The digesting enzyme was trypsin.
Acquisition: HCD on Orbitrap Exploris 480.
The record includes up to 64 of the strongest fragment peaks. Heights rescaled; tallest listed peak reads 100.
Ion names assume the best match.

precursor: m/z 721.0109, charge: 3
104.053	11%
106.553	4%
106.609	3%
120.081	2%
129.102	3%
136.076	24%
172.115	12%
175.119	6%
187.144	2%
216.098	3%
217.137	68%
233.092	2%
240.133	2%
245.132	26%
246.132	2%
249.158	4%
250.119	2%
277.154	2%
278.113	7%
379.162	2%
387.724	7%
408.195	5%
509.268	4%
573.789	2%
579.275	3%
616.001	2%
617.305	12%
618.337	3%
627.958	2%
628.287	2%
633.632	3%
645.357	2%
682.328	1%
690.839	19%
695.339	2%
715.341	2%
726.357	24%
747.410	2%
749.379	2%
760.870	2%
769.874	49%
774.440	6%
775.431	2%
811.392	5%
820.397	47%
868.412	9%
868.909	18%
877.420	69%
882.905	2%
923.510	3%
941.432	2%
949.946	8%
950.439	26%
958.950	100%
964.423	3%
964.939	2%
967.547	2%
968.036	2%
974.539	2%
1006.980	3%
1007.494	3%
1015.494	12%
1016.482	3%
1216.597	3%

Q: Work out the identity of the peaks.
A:
- 104.053: imm M
- 120.081: imm F
- 136.076: imm Y
- 175.119: y1
- 216.098: int NT
- 217.137: a2
- 245.132: b2
- 249.158: int LY-CO
- 250.119: int YN-CO
- 277.154: int LY
- 278.113: int YN
- 379.162: int YNT
- 387.724: y7++
- 408.195: b3
- 509.268: y9++
- 573.789: y10++
- 617.305: y11++
- 618.337: y6
- 682.328: y12-NH3++
- 690.839: y12++
- 715.341: prec-NH3+++
- 726.357: y13++
- 760.870: y14-H2O++
- 769.874: y14++
- 774.440: y7
- 811.392: y15-H2O++
- 820.397: y15++
- 868.412: y16-H2O++
- 868.909: y16-NH3++
- 877.420: y16++
- 949.946: y17-H2O++
- 950.439: y17-NH3++
- 958.950: y17++
- 1006.980: y18-NH3++
- 1015.494: y18++

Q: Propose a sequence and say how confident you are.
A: MLYNTSAFSEQDRGALMAR (0.99)

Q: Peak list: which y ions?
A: y1, y6, y7, y9, y10, y11, y12, y13, y14, y15, y16, y17 and y18.

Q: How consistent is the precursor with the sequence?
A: Using the theoretical m/z of 721.0103, one obtains an error of +0.8 ppm.

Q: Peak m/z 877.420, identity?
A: m/z: 877.420 | Ion: y16++ | Description: the last 16 residues (NTSAFSEQDRGALMAR), charge 2+

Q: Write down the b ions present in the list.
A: b2 and b3.